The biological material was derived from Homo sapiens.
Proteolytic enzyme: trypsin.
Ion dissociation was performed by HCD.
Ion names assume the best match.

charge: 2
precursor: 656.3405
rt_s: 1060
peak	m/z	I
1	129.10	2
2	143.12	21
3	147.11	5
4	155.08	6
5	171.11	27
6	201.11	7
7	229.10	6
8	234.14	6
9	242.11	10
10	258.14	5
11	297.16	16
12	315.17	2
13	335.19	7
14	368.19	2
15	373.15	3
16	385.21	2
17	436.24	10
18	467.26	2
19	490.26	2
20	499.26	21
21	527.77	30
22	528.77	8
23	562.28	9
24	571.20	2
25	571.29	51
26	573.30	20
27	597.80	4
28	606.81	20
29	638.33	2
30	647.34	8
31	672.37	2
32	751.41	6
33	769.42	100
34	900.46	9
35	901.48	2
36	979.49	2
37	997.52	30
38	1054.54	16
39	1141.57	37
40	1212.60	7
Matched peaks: y1-H2O+ = 129.10, a2+ = 143.12, y1+ = 147.11, internal-GP = 155.08, b2+ = 171.11, internal-PM-CO = 201.11, internal-PM = 229.10, y2+ = 234.14, internal-SGP = 242.11, b3+ = 258.14, b4-H2O+ = 297.16, b4+ = 315.17, y3+ = 335.19, internal-SGPM = 373.15, y7++ = 385.21, y4+ = 436.24, y9-H2O++ = 490.26, y9++ = 499.26, y10++ = 527.77, y11-H2O++ = 562.28, y11++ = 571.29, y5+ = 573.30, y12-H2O++ = 597.80, y12++ = 606.81, precursor-H2O++ = 647.34, y6+ = 672.37, y7-H2O+ = 751.41, y7+ = 769.42, y8+ = 900.46, y9-H2O+ = 979.49, y9+ = 997.52, y10+ = 1054.54, y11+ = 1141.57, y12+ = 1212.60
Candidate: VASGPMPVHTTSK - 99%
Modified residues: none
Calculated monoisotopic mass: 1310.6653 Da
Precursor error: +0.9 ppm
Intensity explained: 96%
Bond coverage: 12 of 12
Neutral mass: 1310.666 Da